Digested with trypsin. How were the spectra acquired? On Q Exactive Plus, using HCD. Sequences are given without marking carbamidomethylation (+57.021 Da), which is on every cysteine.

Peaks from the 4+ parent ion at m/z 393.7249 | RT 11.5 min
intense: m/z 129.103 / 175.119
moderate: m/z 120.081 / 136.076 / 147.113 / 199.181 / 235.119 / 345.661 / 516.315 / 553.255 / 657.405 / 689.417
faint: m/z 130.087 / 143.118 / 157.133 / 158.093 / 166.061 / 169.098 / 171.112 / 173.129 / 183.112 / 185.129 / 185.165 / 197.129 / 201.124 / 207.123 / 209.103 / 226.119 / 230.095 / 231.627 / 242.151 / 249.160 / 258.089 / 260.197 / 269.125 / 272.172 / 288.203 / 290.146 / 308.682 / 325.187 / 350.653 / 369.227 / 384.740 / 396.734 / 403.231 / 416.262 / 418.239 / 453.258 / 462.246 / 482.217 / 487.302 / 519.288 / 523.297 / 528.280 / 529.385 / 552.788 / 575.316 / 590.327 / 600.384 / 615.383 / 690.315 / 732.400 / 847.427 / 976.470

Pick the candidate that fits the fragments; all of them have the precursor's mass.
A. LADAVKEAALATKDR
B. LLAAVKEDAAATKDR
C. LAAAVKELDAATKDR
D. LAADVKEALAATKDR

B - LLAAVKEDAAATKDR. The matched b and y ions number 6 for A, 9 for B, 6 for C and 6 for D.

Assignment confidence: 99%
Marked peaks: 158.093 is y1-NH3, 175.119 is y1, 199.181 is a2, 290.146 is y2, 418.239 is y3, 519.288 is y4, 552.788 is y10++, 590.327 is y5, 732.400 is y7, 847.427 is y8, 976.470 is y9